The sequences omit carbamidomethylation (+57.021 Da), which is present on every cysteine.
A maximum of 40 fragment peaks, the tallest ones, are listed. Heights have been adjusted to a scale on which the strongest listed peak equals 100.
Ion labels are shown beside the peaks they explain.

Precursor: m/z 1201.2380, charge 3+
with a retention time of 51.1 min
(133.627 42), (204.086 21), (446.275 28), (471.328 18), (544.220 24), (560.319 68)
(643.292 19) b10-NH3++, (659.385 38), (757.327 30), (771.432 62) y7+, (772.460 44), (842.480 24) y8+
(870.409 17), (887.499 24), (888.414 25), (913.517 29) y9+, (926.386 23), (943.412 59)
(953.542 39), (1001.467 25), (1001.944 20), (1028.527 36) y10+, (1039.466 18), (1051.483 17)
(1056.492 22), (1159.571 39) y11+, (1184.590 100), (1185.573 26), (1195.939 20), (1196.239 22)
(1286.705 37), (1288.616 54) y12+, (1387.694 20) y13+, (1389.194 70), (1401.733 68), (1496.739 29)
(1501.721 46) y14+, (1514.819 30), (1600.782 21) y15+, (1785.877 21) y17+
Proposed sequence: KNHEEEMKEFSNQLAGQVNVEMDAAPAVDLTR as its M+1 isotope
Match confidence: 0.55
Next best: KN[Deamidated]HEEEMKEFSNQLAGQVNVEMDAAPAVDLTR (confidence 0.15); KNHEEEMKEFSN[Deamidated]QLAGQVNVEMDAAPAVDLTR (confidence 0.15)
Protein: KRT15 protein (KRT15, Q17QL7) | Position in protein: 240-271 | Observed mass: 3600.692 Da (M+1 peak)

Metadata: Organism: Bos taurus. Sample details: strain: Holstein; material: rumen epithelium. The peptides result from digestion with trypsin. Data were collected with HCD fragmentation on Q Exactive HF.